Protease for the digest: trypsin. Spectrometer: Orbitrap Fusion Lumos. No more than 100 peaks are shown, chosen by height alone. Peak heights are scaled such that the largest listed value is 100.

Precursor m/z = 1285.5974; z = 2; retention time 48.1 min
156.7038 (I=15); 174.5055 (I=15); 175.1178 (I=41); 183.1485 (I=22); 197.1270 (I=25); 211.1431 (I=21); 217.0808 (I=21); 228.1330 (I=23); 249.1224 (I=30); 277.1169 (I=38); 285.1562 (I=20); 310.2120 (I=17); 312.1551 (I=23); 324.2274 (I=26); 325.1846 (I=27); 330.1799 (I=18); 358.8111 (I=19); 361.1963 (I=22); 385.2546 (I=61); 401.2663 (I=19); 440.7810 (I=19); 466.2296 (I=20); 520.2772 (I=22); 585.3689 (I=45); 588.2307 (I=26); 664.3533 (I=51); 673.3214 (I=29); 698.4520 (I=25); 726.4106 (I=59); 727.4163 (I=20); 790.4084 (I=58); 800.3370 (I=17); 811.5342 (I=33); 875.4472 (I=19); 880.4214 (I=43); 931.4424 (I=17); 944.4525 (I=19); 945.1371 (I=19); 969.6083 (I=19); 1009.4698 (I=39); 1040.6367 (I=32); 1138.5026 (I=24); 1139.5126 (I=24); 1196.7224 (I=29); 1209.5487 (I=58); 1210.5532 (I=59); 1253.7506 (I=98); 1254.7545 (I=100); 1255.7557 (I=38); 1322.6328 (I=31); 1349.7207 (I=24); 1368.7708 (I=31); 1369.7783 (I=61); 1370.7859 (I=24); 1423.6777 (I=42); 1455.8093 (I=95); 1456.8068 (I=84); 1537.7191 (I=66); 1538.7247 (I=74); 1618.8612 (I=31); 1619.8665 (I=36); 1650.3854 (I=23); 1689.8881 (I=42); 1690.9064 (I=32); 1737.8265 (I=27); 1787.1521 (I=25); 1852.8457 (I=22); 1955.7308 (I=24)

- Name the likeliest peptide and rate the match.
  EFVDNLDTVNTLAEESEGFVWR - 0.99

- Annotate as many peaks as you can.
  175.1178 = y1 | 249.1224 = a2 | 277.1169 = b2 | 361.1963 = y2 | 588.2307 = b5-NH3 | 664.3533 = y5 | 880.4214 = y7 | 1009.4698 = y8 | 1138.5026 = y9 | 1139.5126 = y9 M+1 | 1209.5487 = y10 | 1210.5532 = y10 M+1 | 1322.6328 = y11 | 1423.6777 = y12 | 1537.7191 = y13 | 1538.7247 = y13 M+1 | 1737.8265 = y15 | 1852.8457 = y16

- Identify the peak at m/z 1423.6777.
  It is y12 at m/z 1423.6777: the last 12 residues (TLAEESEGFVWR), charge 1+.

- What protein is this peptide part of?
  DUF3291 domain-containing protein (Fjoh_4619, A5FB02), residues 26 to 47.

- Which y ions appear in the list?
  y1, y2, y5, y7, y8, y9, y10, y11, y12, y13, y15 and y16.

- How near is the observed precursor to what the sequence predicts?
  We calculate m/z 1285.6059, so the error is -6.6 ppm.